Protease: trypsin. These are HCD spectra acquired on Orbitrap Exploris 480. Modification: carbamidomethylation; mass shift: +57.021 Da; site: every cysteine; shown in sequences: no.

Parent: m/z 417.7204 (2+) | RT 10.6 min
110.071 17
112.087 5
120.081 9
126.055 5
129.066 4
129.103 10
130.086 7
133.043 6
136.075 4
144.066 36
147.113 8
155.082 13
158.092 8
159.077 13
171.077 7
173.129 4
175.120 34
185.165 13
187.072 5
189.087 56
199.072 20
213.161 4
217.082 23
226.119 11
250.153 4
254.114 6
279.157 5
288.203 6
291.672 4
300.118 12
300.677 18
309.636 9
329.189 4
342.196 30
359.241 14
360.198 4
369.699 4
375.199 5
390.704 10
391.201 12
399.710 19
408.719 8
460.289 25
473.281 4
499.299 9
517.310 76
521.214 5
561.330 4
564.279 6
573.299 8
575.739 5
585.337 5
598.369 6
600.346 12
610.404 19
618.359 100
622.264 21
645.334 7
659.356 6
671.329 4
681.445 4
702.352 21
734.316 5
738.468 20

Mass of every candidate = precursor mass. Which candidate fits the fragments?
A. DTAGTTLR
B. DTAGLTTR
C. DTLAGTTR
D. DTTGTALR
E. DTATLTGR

Best fit: D

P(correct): 0.99
Fragment matches: 175.120 y(1) +R | 288.203 y(2) +L | 359.241 y(3) +A | 460.289 y(4) +T | 517.310 y(5) +G | 618.359 y(6) +T | 217.082 b(2) +DT | 158.092 y(1)-NH3 | 499.299 y(5)-H2O | 250.153 y(5)-H2O++ | 600.346 y(6)-H2O | 300.677 y(6)-H2O++ | 199.072 b(2)-H2O | 300.118 b(3)-H2O | 189.087 a(2) | 408.719 parent-H2O++ | 159.077 internal TG | 112.087 immonium R-NH3
Probably co-isolated: MGGDIANR, 2+, precursor 417.20. Ions: 360.198 y(3) | 473.281 y(4) | 645.334 y(6) | 702.352 y(7)